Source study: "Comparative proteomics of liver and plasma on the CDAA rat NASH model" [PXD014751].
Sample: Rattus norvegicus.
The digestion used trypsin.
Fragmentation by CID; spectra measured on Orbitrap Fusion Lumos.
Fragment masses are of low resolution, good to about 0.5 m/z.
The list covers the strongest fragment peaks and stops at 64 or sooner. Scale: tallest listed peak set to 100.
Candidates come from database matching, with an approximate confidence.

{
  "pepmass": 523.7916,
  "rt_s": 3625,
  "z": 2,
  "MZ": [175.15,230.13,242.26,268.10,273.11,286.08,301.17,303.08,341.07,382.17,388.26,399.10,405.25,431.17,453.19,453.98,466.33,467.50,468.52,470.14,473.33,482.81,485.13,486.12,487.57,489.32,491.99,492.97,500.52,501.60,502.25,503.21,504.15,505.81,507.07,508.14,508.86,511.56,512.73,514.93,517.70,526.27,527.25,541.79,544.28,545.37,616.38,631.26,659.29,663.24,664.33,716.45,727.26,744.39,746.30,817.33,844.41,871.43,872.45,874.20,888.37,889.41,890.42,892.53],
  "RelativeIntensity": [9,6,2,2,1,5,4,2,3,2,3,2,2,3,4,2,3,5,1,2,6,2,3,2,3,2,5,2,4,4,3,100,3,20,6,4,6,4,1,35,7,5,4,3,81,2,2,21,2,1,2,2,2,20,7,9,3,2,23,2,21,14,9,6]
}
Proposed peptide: [TMT6plex]-ASDQLQR (firm, 98%)
Modifications: a TMT 6/10/11-plex tag on the N-terminus; Elemental formula: C40[13C]4H76N13[15N]O15; Monoisotopic mass: 1045.5719 Da; Explained intensity: 62%; Bonds covered: 6 of 6; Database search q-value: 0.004; Order not shown by the fragments: none
Fragment annotation:
| m/z | ion |
|---|---|
| 175.15 | y1 |
| 286.08 | y2-NH3 |
| 301.17 | b1 |
| 388.26 | b2 |
| 485.13 | b3-H2O |
| 503.21 | b3 |
| 504.15 | b3 isotope |
| 514.93 | precursor-H2O²⁺ |
| 526.27 | y4-H2O |
| 544.28 | y4 |
| 545.37 | y4 isotope |
| 631.26 | b4 |
| 727.26 | b5-NH3 |
| 744.39 | b5 |
| 746.30 | y6 |
| 844.41 | a6 |
| 872.45 | b6 |